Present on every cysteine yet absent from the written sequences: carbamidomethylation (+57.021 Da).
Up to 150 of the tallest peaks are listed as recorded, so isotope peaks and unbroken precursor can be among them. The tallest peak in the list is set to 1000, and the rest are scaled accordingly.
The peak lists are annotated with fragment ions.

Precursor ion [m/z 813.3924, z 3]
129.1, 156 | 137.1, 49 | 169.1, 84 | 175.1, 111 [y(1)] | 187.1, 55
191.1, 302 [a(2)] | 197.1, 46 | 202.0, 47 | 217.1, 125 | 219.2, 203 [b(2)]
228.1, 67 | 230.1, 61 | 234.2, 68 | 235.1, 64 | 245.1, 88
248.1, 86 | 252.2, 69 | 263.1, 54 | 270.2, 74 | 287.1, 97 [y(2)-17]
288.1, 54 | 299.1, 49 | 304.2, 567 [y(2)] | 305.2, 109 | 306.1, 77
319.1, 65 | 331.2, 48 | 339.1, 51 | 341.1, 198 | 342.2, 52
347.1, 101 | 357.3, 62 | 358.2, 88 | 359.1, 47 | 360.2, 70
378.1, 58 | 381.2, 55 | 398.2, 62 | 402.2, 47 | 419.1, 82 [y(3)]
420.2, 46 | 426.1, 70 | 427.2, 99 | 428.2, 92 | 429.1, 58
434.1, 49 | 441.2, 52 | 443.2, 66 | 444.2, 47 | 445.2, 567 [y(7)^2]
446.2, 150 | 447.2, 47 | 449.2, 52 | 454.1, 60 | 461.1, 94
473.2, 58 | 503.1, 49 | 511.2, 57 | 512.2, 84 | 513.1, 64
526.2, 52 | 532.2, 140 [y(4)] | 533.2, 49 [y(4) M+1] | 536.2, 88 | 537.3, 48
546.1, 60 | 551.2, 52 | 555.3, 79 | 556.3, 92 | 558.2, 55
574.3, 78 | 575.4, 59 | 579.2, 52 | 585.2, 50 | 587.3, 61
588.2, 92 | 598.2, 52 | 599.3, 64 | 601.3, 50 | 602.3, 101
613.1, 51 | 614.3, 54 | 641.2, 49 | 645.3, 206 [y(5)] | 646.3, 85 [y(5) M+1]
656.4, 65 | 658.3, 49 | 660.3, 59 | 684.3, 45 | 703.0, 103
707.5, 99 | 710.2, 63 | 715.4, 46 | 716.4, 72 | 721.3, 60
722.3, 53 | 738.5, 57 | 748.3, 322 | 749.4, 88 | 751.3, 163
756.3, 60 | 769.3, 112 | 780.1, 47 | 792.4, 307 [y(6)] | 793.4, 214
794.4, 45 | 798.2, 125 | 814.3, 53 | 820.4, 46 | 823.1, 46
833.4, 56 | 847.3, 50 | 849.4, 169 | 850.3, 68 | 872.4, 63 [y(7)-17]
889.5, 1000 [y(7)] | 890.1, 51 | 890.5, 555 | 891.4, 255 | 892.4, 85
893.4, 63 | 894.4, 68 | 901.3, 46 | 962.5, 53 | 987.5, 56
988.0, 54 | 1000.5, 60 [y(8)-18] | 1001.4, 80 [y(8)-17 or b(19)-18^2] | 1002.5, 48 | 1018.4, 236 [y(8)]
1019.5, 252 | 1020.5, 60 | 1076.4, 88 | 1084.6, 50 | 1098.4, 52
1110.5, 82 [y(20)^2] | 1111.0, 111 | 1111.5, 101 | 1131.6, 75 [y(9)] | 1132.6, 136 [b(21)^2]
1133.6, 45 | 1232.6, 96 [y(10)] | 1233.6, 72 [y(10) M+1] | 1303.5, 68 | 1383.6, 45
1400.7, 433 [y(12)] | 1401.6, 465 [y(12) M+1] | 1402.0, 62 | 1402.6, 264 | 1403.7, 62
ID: AFSCADNGSKPATLEPFLIDER, 99%
Modified residues: only the fixed ones | Calculated mass: 2437.1584 Da | Error: -1.2 ppm | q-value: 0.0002 | Protein: DUF2996 domain-containing protein (Tery_1808, Q114K9) | Residues: 105-126 | Order not shown by the fragments: A1-F2, S3-K10, P11-A12

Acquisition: The sample analysed here came from Trichodesmium erythraeum IMS101. enzyme=trypsin. Run on Orbitrap Fusion. The fragment scans are low resolution (about ±0.5 m/z).